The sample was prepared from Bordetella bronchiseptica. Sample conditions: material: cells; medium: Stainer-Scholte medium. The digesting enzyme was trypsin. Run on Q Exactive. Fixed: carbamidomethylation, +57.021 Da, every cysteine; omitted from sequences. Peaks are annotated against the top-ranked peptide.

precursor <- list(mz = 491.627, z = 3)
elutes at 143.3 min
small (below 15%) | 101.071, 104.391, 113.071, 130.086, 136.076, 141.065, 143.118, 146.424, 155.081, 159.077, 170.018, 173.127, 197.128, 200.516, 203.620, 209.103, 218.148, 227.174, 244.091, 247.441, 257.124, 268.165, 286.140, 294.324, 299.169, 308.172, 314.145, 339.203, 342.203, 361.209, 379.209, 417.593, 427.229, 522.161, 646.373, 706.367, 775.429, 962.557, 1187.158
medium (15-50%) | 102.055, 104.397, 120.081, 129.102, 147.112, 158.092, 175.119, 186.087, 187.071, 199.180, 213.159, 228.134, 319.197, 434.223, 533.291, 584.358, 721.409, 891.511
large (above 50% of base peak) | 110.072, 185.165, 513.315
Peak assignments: 175.12 (y(1)), 513.32 (y(5)), 584.36 (y(6)), 721.41 (y(7)), 361.21 (y(7)(2+)), 891.51 (y(9)), 962.56 (y(10)), 213.16 (b(2)), 158.09 (y(1)-NH3), 185.17 (a(2)), 155.08 (PG internal), 186.09 (NA internal), 209.10 (HA internal), 228.13 (IN internal), 257.12 (NAA internal), 268.17 (PGL internal), 299.17 (INA internal), 308.17 (GLH internal), 314.15 (NAAG internal), 339.20 (APGL internal), 379.21 (AGLH internal), 110.07 (imm(H))
Candidate peptides:
1. VLINAAGLHAPGLAR | 99%
Modifications: none
Formula: C66H113N21O17
Share of listed intensity explained: 56%
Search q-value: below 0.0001
Taxon: Bordetella bronchiseptica
Observed mass: 1471.859 Da
Another precursor seems to contribute: LIDQSAAEIVDTAK (3+, m/z 491.93): 147.11 (y(1)), 218.15 (y(2)), 227.17 (b(2)), 319.20 (y(3)), 342.20 (b(3)), 434.22 (y(4)), 533.29 (y(5)), 646.37 (y(6))